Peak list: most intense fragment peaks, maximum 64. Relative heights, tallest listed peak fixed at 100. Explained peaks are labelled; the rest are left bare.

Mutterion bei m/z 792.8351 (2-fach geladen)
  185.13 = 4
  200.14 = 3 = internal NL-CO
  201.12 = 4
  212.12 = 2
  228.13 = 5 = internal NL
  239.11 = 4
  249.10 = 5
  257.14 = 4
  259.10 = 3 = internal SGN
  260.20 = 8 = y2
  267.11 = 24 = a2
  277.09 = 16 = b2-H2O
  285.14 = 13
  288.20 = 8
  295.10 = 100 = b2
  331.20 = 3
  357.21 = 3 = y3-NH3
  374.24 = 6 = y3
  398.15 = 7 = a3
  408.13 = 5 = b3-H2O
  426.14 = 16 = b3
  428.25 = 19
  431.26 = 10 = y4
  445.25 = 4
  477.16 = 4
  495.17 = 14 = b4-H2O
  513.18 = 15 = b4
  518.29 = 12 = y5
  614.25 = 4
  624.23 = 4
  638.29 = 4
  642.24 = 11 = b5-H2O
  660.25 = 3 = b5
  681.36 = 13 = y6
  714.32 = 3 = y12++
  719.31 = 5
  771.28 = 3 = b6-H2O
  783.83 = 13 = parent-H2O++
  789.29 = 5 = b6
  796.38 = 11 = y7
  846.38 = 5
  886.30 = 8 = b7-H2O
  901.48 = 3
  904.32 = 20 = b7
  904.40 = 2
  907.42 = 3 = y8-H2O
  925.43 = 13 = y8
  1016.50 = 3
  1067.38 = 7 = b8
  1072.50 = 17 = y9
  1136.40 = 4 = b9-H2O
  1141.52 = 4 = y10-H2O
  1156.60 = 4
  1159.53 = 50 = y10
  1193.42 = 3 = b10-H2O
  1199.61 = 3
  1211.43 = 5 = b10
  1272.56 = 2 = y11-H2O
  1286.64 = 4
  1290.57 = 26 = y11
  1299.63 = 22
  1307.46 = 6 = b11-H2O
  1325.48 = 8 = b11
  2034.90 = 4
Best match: (+27.99)-EHMSFEDYSGNLK (prob. 0.90)
Elemental formula: C68H97N17O25S; Precursor error: -0.4 ppm; Share of listed intensity explained: 78%; Order taken from the database: L12-K13

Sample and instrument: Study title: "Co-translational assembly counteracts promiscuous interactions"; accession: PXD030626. Source organism: Saccharomyces cerevisiae. Sample details: material: affinity pull-down eluate. Digestion of the proteins employed trypsin. Run on Orbitrap Fusion Lumos. The peak lists were processed by MaxQuant, which moves fragments of known charge to their 1+ m/z.